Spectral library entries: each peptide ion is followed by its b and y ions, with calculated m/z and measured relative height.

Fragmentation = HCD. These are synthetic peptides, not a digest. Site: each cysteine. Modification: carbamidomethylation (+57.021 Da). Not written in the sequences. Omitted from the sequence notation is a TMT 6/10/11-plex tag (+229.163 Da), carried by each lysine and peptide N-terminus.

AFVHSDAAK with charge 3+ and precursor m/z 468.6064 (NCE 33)
301.207 : 7 "b1"; 342.705 : 29 "b4++"; 376.276 : 27 "y1"; 386.221 : 13 "b5++"; 429.238 : 16 "y6++"; 443.735 : 41 "b6++"; 447.313 : 35 "y2"; 448.276 : 48 "b2";
479.253 : 11 "b7++"; 514.772 : 3 "b8++"; 518.350 : 39 "y3"; 547.344 : 100 "b3"; 633.377 : 29 "y4"; 684.403 : 5 "b4"; 720.409 : 46 "y5"; 857.468 : 2 "y6"

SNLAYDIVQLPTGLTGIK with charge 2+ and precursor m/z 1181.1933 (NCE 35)
317.202 : 6 "b1"; 376.276 : 40 "y1"; 431.245 : 13 "b2"; 489.360 : 6 "y2"; 544.329 : 21 "b3"; 546.381 : 21 "y3"; 615.366 : 34 "b4"; 647.429 : 22 "y4";
760.513 : 5 "y5"; 778.430 : 18 "b5"; 817.534 : 12 "y6"; 893.457 : 79 "b6"; 918.582 : 5 "y7"; 1006.541 : 40 "b7"; 1015.635 : 100 "y8"; 1105.609 : 37 "b8";
1128.719 : 23 "y9"; 1233.668 : 49 "b9"; 1256.778 : 18 "y10"; 1346.752 : 37 "b10"; 1355.846 : 17 "y11"; 1468.930 : 11 "y12"; 1544.852 : 1 "b12"; 1583.957 : 7 "y13";
1601.874 : 1 "b13"; 1747.020 : 5 "y14"; 1816.005 : 1 "b15"; 1818.057 : 3 "y15"; 1986.111 : 1 "b17"

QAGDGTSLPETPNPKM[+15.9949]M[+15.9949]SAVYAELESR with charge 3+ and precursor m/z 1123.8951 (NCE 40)
175.119 : 34 "y1"; 262.151 : 55 "y2"; 358.229 : 68 "b1"; 391.194 : 8 "y3"; 429.266 : 36 "b2"; 486.287 : 15 "b3"; 504.278 : 29 "y4"; 601.314 : 100 "b4";
633.320 : 8 "y5"; 658.336 : 22 "b5"; 704.357 : 15 "y6"; 759.383 : 41 "b6"; 846.415 : 90 "b7"; 867.421 : 18 "y7"; 959.500 : 79 "b8"; 966.489 : 12 "y8";
976.528 : 9 "b15++"; 1037.526 : 22 "y9"; 1056.552 : 3 "b9"; 1124.558 : 42 "y10"; 1185.595 : 21 "b10"; 1286.643 : 12 "b11"; 1497.738 : 6 "b13"

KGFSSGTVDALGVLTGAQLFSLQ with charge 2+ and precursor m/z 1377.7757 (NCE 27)
147.076 : 4 "y1"; 260.160 : 5 "y2"; 347.193 : 3 "y3"; 494.261 : 7 "y4"; 587.428 : 8 "b1"; 607.345 : 10 "y5"; 644.450 : 1 "b2"; 735.404 : 13 "y6";
761.438 : 5 "b11++"; 789.948 : 6 "b12++"; 791.518 : 4 "b3"; 806.441 : 3 "y7"; 839.482 : 21 "b13++"; 863.462 : 7 "y8"; 878.550 : 3 "b4"; 896.024 : 22 "b14++";
946.548 : 19 "b15++"; 964.510 : 14 "y9"; 975.059 : 8 "b16++"; 1010.578 : 27 "b17++"; 1022.604 : 2 "b6"; 1074.607 : 72 "b18++"; 1077.594 : 18 "y10"; 1123.651 : 4 "b7";
1131.149 : 100 "b19++"; 1176.662 : 1 "y11"; 1204.683 : 93 "b20++"; 1222.720 : 11 "b8"; 1233.684 : 8 "y12"; 1248.199 : 58 "b21++"; 1304.741 : 37 "b22++"; 1337.747 : 35 "b9";
1346.768 : 3 "y13"; 1408.784 : 8 "b10"; 1417.805 : 6 "y14"; 1521.868 : 14 "b11"; 1578.889 : 4 "b12"; 1677.958 : 11 "b13"; 1791.042 : 7 "b14"; 1892.089 : 3 "b15"

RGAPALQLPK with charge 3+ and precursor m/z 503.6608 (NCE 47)
193.639 : 3 "b1++"; 222.150 : 5 "b2++"; 237.168 : 14 "y2++"; 257.669 : 7 "b3++"; 306.195 : 21 "b4++"; 341.714 : 30 "b5++"; 376.276 : 73 "y1"; 386.271 : 11 "b1";
398.256 : 13 "b6++"; 443.293 : 3 "b2"; 462.285 : 11 "b7++"; 473.328 : 100 "y2"; 514.330 : 5 "b3"; 586.413 : 5 "y3"; 611.383 : 5 "b4"; 682.420 : 28 "b5";
795.504 : 11 "b6"; 923.562 : 4 "b7"

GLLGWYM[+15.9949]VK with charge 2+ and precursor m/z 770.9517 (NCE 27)
287.192 : 20 "b1"; 376.276 : 88 "y1"; 400.276 : 80 "b2"; 475.344 : 29 "y2"; 513.360 : 100 "b3"; 570.381 : 29 "b4"; 622.380 : 22 "y3"; 627.860 : 3 "y8++";
756.461 : 33 "b5"; 785.443 : 24 "y4"; 919.524 : 12 "b6"; 971.522 : 8 "y5"; 1028.544 : 27 "y6"; 1066.559 : 7 "b7"; 1141.628 : 10 "y7"; 1165.628 : 9 "b8"

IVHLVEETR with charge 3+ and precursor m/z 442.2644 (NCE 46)
175.119 : 20 "y1"; 276.167 : 29 "y2"; 290.194 : 5 "b3++"; 343.254 : 100 "b1"; 405.209 : 7 "y3"; 442.323 : 82 "b2"; 534.252 : 9 "y4"; 579.382 : 10 "b3";
633.320 : 11 "y5"; 746.404 : 4 "y6"